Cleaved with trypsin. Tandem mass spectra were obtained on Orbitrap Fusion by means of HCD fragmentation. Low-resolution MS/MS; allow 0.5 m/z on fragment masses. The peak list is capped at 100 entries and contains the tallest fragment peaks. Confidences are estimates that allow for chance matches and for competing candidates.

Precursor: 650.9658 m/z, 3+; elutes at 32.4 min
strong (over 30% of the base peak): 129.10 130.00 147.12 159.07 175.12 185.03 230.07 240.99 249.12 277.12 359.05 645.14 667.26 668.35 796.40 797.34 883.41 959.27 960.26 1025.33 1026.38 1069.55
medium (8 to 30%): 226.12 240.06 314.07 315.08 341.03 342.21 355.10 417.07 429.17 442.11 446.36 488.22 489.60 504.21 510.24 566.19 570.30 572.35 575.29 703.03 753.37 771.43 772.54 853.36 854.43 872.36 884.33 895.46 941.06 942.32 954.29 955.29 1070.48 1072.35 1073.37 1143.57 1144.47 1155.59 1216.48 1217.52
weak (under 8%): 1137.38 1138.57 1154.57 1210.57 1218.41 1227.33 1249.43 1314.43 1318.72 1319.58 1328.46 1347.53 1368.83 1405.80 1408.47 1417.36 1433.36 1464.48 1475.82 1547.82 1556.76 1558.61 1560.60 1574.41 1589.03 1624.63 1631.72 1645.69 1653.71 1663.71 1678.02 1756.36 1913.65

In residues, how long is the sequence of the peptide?
It has 17 residues.

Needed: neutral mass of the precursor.
1949.876 Da, obtained as 3 × (m/z − 1.00728).

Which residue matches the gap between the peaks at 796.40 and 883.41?
The step is 87.01; serine (S) has residue mass 87.03 and matches it.

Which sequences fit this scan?
1. QEDSSSTFWSPRPSPDK, probability 0.99

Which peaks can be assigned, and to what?
129.10 y1-H2O+ | 147.12 y1+ | 159.07 immonium W | 230.07 a2+ | 240.06 b2-H2O+ | 355.10 b3-H2O+ | 359.05 y3+ | 429.17 y4-NH3+ | 446.36 y4+ | 645.14 parent-H2O+++ | 703.03 y12++ | 753.37 b13++ | 796.40 y7+ | 797.34 b14++ | 883.41 y8+ | 884.33 y8+ 13C | 1069.55 y9+ | 1070.48 y9+ 13C | 1137.38 b10-H2O+ | 1216.48 y10+ | 1408.47 b12+

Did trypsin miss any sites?
Count: 0.

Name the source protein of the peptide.
Zona pellucida sperm-binding protein 3 (LOC108703555, A0A8J0U2G9), residues 273 to 289.

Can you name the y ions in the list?
y1, y3, y4, y7, y8, y9, y10 and y12.